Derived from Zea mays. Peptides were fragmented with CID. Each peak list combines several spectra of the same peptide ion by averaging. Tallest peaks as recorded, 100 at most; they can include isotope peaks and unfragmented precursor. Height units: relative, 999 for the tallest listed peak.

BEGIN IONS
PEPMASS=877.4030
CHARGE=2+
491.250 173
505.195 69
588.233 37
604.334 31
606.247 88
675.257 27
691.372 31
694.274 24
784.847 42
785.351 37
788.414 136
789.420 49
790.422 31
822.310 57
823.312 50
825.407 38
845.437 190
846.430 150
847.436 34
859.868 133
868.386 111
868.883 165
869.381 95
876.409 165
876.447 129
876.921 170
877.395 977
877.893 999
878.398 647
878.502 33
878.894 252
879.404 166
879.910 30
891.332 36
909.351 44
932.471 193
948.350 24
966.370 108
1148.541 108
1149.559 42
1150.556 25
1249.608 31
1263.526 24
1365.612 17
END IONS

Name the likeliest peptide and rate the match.
GQGFDTSESGPSLNTTR
P(correct): 99%

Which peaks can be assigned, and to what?
y4: 491.250
b5: 505.195
b6-18: 588.233
y5: 604.334
b6: 606.247
b7-18: 675.257
y6: 691.372
y15(2+): 784.847
y15(2+) 13C: 785.351
y7: 788.414
y7 13C: 789.420
y7 13C2: 790.422
b8: 822.310
b8 13C: 823.312
y8: 845.437
y8 13C: 846.430
y8 13C2: 847.436
p-18(2+): 868.386
p-17(2+): 868.883
p-17(2+) 13C: 869.381
p(2+): 877.395
p(2+) 13C: 877.893
p(2+) 13C2: 878.398
p(2+) 13C3: 878.894
b9-18: 891.332
b9: 909.351
y9: 932.471
b10-18: 948.350
b10: 966.370
y11: 1148.541
y11 13C: 1149.559
y11 13C2: 1150.556
y12: 1249.608
b13: 1263.526

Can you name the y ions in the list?
y4, y5, y6, y7, y8, y9, y11, y12 and y15.

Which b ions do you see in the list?
b5, b6, b8, b9, b10 and b13.